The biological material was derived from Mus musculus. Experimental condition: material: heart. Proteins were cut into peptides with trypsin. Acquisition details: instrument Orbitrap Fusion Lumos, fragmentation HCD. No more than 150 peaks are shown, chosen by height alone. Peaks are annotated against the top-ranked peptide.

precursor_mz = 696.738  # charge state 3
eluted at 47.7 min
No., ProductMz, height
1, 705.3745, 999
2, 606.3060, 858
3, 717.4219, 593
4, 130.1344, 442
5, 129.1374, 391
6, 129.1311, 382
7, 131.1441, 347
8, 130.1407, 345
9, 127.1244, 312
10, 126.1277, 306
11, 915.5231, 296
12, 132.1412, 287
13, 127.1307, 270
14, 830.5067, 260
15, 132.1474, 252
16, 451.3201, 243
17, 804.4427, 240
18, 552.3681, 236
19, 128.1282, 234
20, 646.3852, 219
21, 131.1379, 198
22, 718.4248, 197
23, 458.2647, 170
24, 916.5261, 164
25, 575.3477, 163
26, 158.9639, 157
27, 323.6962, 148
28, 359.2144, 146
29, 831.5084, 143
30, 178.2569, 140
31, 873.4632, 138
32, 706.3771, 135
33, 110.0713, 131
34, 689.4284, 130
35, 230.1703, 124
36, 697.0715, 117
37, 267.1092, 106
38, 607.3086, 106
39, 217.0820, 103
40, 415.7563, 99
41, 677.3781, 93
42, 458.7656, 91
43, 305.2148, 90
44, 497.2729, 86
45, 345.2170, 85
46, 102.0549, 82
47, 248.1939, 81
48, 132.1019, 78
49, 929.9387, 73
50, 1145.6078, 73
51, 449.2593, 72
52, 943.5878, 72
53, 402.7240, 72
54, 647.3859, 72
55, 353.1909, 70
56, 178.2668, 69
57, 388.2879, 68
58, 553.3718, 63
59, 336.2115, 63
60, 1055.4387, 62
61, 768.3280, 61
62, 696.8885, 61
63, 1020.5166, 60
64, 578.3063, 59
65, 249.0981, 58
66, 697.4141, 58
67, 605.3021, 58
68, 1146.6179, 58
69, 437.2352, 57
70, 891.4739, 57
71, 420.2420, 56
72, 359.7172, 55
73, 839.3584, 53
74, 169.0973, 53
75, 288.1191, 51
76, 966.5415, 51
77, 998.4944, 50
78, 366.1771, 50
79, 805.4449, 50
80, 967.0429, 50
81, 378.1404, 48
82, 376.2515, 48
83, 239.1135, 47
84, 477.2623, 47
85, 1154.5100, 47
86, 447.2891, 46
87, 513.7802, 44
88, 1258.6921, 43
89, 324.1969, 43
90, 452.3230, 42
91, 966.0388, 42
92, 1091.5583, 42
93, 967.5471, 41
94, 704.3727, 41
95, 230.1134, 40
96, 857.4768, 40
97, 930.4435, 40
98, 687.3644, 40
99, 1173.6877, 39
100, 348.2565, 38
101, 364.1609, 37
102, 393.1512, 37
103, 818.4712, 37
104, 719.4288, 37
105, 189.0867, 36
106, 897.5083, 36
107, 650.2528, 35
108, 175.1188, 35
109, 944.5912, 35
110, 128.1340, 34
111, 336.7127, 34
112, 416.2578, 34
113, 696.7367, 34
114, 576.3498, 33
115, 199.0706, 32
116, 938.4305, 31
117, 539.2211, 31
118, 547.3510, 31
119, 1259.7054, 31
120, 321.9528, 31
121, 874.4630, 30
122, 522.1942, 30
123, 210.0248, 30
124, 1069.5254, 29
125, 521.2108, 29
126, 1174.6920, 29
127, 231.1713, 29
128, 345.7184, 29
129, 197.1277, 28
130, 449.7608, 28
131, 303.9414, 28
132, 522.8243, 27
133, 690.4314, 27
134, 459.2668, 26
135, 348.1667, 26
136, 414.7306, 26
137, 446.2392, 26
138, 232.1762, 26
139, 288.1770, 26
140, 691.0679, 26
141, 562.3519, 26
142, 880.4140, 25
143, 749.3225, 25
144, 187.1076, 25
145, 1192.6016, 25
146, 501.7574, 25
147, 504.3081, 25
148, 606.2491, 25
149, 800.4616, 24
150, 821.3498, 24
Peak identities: y1 (451.3201), y2 (552.3681), y3 (689.4284), y3 2+ (345.2170), y4 (818.4712), y5 (915.5231), y5 2+ (458.2647), y7 (1145.6078), y8 (1258.6921), b1 (376.2515), b2 (447.2891), b3 (504.3081), b4 (575.3477), b5 (646.3852), b6 (717.4219), b7 (830.5067), b8 (943.5878), b10 (1173.6877), y3-H2O 2+ (336.2115), y4-H2O (800.4616), y5-H2O (897.5083), y5-H2O 2+ (449.2593), y6-H2O 2+ (513.7802), a1 (348.2565), a4 (547.3510), precursor-NH3 3+ (691.0679), precursor 3+ (696.7367), internal PEH (364.1609), Imm-E (102.0549), Imm-H (110.0713), intact tag (305.2148), reporter (126.1277), reporter (127.1244), reporter (127.1307), reporter (128.1282), reporter (128.1340), reporter (129.1311), reporter (129.1374), reporter (130.1344), reporter (130.1407), reporter (131.1379), reporter (131.1441), reporter (132.1412), reporter (132.1474), y3-H2O 2+ isotope (336.7127), y3 2+ isotope (345.7184), y5-H2O 2+ isotope (449.7608), y1 isotope (452.3230), y5 2+ isotope (458.7656), y5 2+ 2nd isotope (459.2668), y2 isotope (553.3718), b4 isotope (576.3498), b5 isotope (647.3859), y3 isotope (690.4314), b6 isotope (718.4248), b6 2nd isotope (719.4288), b7 isotope (831.5084), y5 isotope (916.5261), b8 isotope (944.5912), y7 isotope (1146.6179), b10 isotope (1174.6920), y8 isotope (1259.7054)
ID: [+304.2071]-AAGAAAIITEPEHTK[+304.2071]
Match confidence: secure, 99%
Elemental formula: C80[13C]14H156N20[15N]4O28 | Share of listed intensity explained: 55% | Cleavages seen: 13 of 14 | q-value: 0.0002 | Protein's organism: Mus musculus | Order not shown by the fragments: T9-E10